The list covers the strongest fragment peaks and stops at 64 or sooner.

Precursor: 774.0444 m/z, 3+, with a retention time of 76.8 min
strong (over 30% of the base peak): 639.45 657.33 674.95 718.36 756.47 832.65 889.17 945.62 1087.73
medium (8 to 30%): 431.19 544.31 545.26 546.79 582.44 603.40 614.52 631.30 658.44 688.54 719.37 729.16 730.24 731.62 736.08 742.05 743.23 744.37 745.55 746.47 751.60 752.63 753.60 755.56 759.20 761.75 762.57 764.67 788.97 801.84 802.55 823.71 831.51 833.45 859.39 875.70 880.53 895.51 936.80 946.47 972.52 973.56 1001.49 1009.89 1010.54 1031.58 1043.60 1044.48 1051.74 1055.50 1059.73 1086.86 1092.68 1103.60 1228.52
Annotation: y5 = 603.40, y6 +D = 718.36, y7 +I = 831.51, y9 +M(ox)N = 1092.68, y9^2+ = 546.79, y10^2+ +A = 582.44, y11^2+ +N = 639.45, y12^2+ +A = 674.95, y13^2+ +L = 731.62, y14^2+ +D = 788.97, y15^2+ +S = 832.65, y16^2+ +L = 889.17, y19^2+ +VEI = 1059.73, b4 = 431.19, b5 +I = 544.31, b6 +L = 657.33, b7 +S = 744.37, b9 +DL = 972.52, b10 +A = 1043.60, b13^2+ +NAM(ox) = 688.54, b15^2+ +NI = 801.84, b20^2+ = 1087.73, b8 or b16^2+ = 859.39, y17^2+ or y8 = 945.62, b5 isotope = 545.26, b6 isotope = 658.44, y6 isotope = 719.37, b9 isotope = 973.56, b10 isotope = 1044.48
Proposed peptide: SDVEILSDLANAM(ox)NIDDDLLK, secure, 99%
Mods: oxidation on M13 | Explained intensity: 60% | Cleavages seen: 15 of 20 | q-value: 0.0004 | Species: Clostridioides difficile | Measured neutral mass: 2319.111 Da | Order not fixed by the main ion series: S1-D2, V3-E4, D17-L20

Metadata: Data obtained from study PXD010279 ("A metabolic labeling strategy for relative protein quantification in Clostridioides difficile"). Taxonomy: Clostridioides difficile 630. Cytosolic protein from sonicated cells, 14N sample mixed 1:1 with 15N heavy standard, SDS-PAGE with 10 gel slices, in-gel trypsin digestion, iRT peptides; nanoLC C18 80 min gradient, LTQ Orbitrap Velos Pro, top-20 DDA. Recorded for this sample: strain: 630Δerm; material: cells; extract: cytosolic protein fraction; medium: brain heart infusion (BHI) complex medium; time: early stationary phase; internal standard: 15N-labelled cells grown on 15N-CDCM. Digestion: trypsin. MS2 spectra: CID, acquired on LTQ Orbitrap Velos. Fragment tolerance: 0.5 m/z.